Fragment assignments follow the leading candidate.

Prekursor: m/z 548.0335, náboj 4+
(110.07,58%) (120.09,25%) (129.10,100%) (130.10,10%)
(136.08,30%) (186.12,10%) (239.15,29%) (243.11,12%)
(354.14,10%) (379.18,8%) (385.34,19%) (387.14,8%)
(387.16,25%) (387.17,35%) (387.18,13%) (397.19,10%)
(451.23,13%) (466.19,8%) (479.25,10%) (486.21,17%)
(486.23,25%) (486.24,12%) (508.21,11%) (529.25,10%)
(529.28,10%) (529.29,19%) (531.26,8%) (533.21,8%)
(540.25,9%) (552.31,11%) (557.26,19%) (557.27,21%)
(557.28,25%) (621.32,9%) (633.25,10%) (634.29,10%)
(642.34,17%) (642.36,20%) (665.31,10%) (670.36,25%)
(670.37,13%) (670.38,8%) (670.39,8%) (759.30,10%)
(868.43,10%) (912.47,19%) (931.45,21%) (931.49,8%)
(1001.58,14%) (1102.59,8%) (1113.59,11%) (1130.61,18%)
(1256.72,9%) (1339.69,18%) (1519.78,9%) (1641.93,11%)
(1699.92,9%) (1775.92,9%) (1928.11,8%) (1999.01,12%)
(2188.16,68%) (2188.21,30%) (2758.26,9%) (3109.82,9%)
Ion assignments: y2+ +SH 243.11, y4+ +HQ 508.21, y5+ +L 621.32, y7+ +YF 931.45, y12+ 1519.78, b3+ +RDD 387.16, b4+ +V 486.23, b5+ +A 557.27, b6+ +L 670.36, b8+ +KN 912.47, b10+ +FA 1130.61, y3-NH3+ 354.14, b5-NH3+ 540.25, b10-NH3+ 1113.59, b10-NH3++ 557.28, a5+ 529.28, a6+ 642.36, a10+ 1102.59, int(KYFL) 552.31, Imm-H 110.07
Interpretation: RDDVALKNFAKYFLHQSH
Probability correct: 99%
PTMs: none; Elemental formula: C100H149N29O27; Share of listed intensity explained: 33%; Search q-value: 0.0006; Protein's organism: Homo sapiens; Measured neutral mass: 2188.105 Da; Stretches of unproven order: R1-D3, K7-N8, F9-A10, Y12-F13, H15-Q16, S17-H18

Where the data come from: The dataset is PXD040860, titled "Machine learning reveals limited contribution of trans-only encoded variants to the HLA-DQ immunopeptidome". Origin (species): Homo sapiens. Sample details: run type: fraction series; strain: IHW09060; material: HLA-homozygous B lymphoblastoid cells; medium: RPMI with 15% fetal bovine serum and sodium pyruvate; extract: HLA-DQ-bound peptides (SPVL3 antibody affinity eluate); fraction: RP-HPLC fraction 24. Was there a digestion step? No, the peptides were measured without protease treatment. Instrument of acquisition: TripleTOF 5600.